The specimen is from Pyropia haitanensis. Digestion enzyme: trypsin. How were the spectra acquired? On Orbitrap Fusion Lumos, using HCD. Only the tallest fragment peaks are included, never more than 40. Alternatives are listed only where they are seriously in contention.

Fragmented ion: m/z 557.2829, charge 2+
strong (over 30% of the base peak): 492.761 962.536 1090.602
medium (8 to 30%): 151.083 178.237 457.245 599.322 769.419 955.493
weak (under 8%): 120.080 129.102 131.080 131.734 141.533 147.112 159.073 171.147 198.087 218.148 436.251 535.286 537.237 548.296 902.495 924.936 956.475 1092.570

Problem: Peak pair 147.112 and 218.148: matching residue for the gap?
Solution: A gap of 71.036 fits alanine (A), residue mass 71.037.

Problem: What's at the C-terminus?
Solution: Lysine [K].

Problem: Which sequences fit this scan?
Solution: ASGEGIYFAAK
Conf.: confident, 99%

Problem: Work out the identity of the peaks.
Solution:
immonium F: 120.080
y(1)-H2O: 129.102
a(2): 131.080
y(1): 147.112
b(2): 159.073
b(3)-H2O: 198.087
y(2): 218.148
y(4): 436.251
y(5): 599.322
y(7): 769.419
y(9): 955.493

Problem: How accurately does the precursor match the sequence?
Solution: Error +0.9 ppm vs. calculated m/z 557.2824.

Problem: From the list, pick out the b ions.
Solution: b2.

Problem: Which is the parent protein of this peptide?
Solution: Uncharacterized protein (I4F81_003665, A0ACC3BUE5, Pyropia yezoensis), residues 352 to 362 (other genes whose proteins hold it: 1).